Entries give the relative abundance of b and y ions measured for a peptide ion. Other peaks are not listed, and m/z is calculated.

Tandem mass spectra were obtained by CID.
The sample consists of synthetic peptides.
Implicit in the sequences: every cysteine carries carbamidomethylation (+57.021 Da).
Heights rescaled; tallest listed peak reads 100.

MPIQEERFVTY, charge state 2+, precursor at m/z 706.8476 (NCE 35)
229.10 1 b2
283.13 49 y2
342.18 20 b3
343.19 2 y5++
382.20 2 y3
407.71 1 y6++
442.72 7 b7++
470.24 8 b4
472.23 1 y7++
516.25 31 b8++
529.27 6 y4
536.26 1 y8++
565.79 46 b9++
592.80 5 y9++
599.29 11 b5
616.31 82 b10++
641.33 42 y10++
685.37 14 y5
728.33 4 b6
814.41 19 y6
884.43 12 b7
943.45 28 y7
1031.50 15 b8
1071.51 29 y8
1130.57 100 b9
1184.59 13 y9
1231.61 7 b10
1281.65 5 y10

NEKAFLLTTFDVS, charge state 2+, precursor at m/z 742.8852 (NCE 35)
244.09 1 b2
320.15 1 y3
372.19 2 b3
443.22 5 b4
459.26 1 b8++
467.21 4 y4
509.78 1 b9++
568.26 10 y5
583.32 2 b10++
590.29 16 b5
621.34 1 y11++
640.83 56 b11++
669.31 39 y6
690.36 35 b12++
703.38 31 b6
782.39 13 y7
816.46 100 b7
895.48 12 y8
917.51 26 b8
1018.56 10 b9
1042.55 4 y9
1113.58 2 y10
1165.63 10 b10
1241.68 3 y11
1280.65 14 b11
1379.72 1 b12

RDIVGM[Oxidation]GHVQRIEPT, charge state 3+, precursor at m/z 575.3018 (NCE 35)
217.12 39 y2
271.16 1 b5++
272.14 3 b2
308.18 1 y5++
344.68 1 b6++
346.16 1 y3
372.21 1 y6++
373.19 1 b7++
385.22 1 b3
421.74 1 y7++
441.72 26 b8++
459.24 5 y4
484.29 3 b4
490.27 4 y8++
491.25 8 b9++
518.78 2 y9++
541.31 8 b5
615.35 5 y5
620.81 1 y11++
633.33 7 b11++
670.34 1 y12++
688.34 4 b6
689.87 11 b12++
726.89 4 y13++
743.40 23 y6
745.37 19 b7
754.39 100 b13++
784.40 2 y14++
802.92 1 b14++
842.47 19 y7
882.43 2 b8
979.53 1 y8
981.49 1 b9
1036.55 1 y9
1109.55 1 b10
1183.59 1 y10
1240.61 1 y11
1339.68 1 y12

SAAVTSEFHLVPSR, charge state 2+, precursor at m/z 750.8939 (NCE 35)
230.11 4 b3
262.15 1 y2
329.18 3 b4
359.20 82 y3
428.25 2 y7++
430.23 4 b5
458.27 43 y4
465.72 1 b9++
517.26 1 b6
522.26 1 b10++
536.28 1 y9++
571.36 22 y5
571.80 22 b11++
620.32 1 b12++
636.34 16 y11++
646.30 2 b7
663.84 2 b13++
707.38 2 y13++
708.42 28 y6
793.37 3 b8
855.48 26 y7
930.43 16 b9
984.53 14 y8
1043.52 42 b10
1071.56 23 y9
1142.58 100 b11
1172.61 35 y10
1239.64 1 b12
1271.67 3 y11
1326.67 1 b13
1342.71 1 y12
1413.75 1 y13

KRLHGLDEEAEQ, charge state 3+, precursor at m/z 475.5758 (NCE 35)
143.11 1 b2++
147.08 17 y1
268.18 1 b4++
276.12 4 y2
285.20 1 b2
296.69 1 b5++
347.16 1 y3
353.23 1 b6++
398.29 1 b3
410.74 4 b7++
475.26 1 b8++
476.20 1 y4
535.35 1 b4
570.76 1 y10++
592.37 2 b5
605.24 1 y5
639.83 100 b11++
648.81 7 y11++
705.45 1 b6
720.27 1 y6
820.48 1 b7
833.35 1 y7
890.37 1 y8
949.52 1 b8
1078.56 1 b9
1149.60 1 b10

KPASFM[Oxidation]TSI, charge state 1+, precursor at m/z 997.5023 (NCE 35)
297.19 4 b3
320.18 3 y3
384.22 12 b4
467.22 9 y4
531.29 63 b5
614.29 66 y5
678.33 32 b6
701.32 13 y6
772.35 26 y7
779.38 53 b7
866.41 80 b8
869.41 100 y8

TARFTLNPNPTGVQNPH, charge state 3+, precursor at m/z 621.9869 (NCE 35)
184.09 1 y3++
248.12 1 y4++
253.13 3 y2
289.16 1 b5++
326.16 2 y6++
329.19 1 b3
345.70 1 b6++
367.17 5 y3
376.69 1 y7++
402.72 3 b7++
425.21 74 y8++
451.25 5 b8++
476.26 1 b4
495.23 9 y4
508.27 46 b9++
530.76 100 y10++
556.80 6 b10++
577.31 1 b5
587.78 6 y11++
594.30 8 y5
607.32 26 b11++
635.83 3 b12++
644.33 1 y12++
651.32 18 y6
685.36 9 b13++
690.39 10 b6
694.85 1 y13++
749.39 8 b14++
752.37 6 y7
768.38 1 y14++
804.44 78 b7
806.42 7 b15++
846.43 3 y15++
849.42 73 y8
854.94 3 b16++
901.49 1 b8
963.46 1 y9
1015.53 30 b9
1060.52 3 y10
1174.56 1 y11
1369.72 1 b13